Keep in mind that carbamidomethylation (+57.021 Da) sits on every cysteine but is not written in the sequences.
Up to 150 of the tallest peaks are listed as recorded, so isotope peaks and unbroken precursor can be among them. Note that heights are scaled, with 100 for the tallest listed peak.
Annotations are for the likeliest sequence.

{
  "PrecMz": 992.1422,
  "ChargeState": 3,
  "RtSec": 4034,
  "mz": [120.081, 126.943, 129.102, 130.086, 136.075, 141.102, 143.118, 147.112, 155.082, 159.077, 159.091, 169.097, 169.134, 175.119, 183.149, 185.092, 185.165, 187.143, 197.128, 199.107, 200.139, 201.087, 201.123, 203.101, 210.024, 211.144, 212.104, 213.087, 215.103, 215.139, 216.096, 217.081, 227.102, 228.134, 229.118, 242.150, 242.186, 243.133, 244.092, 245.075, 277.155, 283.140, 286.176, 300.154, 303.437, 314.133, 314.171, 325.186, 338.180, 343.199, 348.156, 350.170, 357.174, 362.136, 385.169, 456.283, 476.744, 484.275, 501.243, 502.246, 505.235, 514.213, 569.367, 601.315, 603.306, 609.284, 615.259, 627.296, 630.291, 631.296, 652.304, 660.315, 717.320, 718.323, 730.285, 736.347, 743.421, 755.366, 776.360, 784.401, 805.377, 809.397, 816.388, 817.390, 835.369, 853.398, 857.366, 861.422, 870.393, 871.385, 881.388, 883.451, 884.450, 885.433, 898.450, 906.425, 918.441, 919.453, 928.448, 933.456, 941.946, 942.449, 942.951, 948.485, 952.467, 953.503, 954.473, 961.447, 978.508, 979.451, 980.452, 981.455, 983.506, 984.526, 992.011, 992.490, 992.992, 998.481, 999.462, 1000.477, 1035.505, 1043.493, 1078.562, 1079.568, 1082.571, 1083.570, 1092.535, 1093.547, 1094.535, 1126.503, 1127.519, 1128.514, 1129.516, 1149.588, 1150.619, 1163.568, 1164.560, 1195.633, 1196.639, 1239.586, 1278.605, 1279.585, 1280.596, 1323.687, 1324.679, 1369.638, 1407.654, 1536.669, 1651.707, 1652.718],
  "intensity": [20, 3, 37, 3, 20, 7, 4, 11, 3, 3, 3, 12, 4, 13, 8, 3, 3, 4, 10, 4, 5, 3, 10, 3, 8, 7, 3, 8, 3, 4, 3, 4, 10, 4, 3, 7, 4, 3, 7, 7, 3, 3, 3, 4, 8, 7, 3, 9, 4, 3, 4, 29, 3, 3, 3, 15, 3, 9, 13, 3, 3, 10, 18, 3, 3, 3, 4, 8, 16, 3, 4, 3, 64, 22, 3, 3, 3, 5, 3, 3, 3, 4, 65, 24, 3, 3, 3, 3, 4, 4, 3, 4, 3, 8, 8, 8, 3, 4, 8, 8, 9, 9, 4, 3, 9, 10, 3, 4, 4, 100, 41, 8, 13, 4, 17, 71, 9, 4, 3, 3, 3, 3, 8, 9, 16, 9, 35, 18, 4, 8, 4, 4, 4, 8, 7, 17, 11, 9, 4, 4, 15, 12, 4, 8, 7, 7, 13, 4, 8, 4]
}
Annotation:
| m/z | ion |
|---|---|
| 979.451 | y7 |
| 816.388 | y6 |
| 717.320 | y5 |
| 980.452 | y7 M+1 |
| 1092.535 | y8 |
| 350.170 | internal YVS |
| 817.390 | y6 M+1 |
| 718.323 | y5 M+1 |
| 136.075 | immonium Y |
| 569.367 | b5 |
| 1093.547 | y8 M+1 |
| 1163.568 | y9 |
| 630.291 | y4 |
| 1082.571 | b10 |
| 456.283 | b4 |
| 1278.605 | y10 |
| 1407.654 | y11 |
| 175.119 | y1 |
| 501.243 | y3 |
| 514.213 | internal PDTAE |
| 201.123 | internal DL-CO |
| 1195.633 | b11 |
| 942.449 | b17^2 M+1 |
| 941.946 | b17^2 |
| 1083.570 | b10 M+1 |
| 981.455 | y7 M+2 |
| 627.296 | internal PDTAEL |
| 906.425 | b16^2 |
| 213.087 | internal PD |
| 1651.707 | y13 |
| 183.149 | internal LP-CO |
| 211.144 | internal LP |
| 244.092 | internal QD |
| 242.150 | internal LQ |
| 314.133 | internal PDT |
| 245.075 | internal DE |
| 338.180 | y2 |
| 1652.718 | y13 M+1 |
| 1196.639 | b11 M+1 |
| 961.447 | y7-H2O |
| 300.154 | internal DAL |
| 998.481 | b18^2 |
| 217.081 | internal DT |
| 242.186 | b2 |
| 1536.669 | y12 |
| 942.951 | b17^2 M+2 |
| 215.139 | internal EL-CO |
| 201.087 | internal AE |
| 277.155 | internal LY |
| 502.246 | y3 M+1 |
| 784.401 | b14^2 |
| 229.118 | internal DL |
| 631.296 | y4 M+1 |
| 243.133 | internal EL |
| 185.092 | internal PD-CO |
| 881.388 | y14-H2O^2 |
| 385.169 | internal PDTA |
| 216.096 | internal QD-CO |
| 215.103 | internal VD |
| 314.171 | internal AEL |
| 343.199 | internal KVD |
| 357.174 | internal LQD |
Proposed peptides: {"LKVDLPDTAELQDEEDALYVSEYYR": "99%"}
Chemical formula: C132H200N30O48; Calculated mass: 2973.4131 Da; Precursor error: -2.8 ppm; Matched intensity: 57%; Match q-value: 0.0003; Precursor neutral mass: 2973.405 Da; Residues whose order the peaks leave open: L1-K2, V3-D4, P6-E10

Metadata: Peptides were generated by digestion with trypsin. Dissociation method: HCD.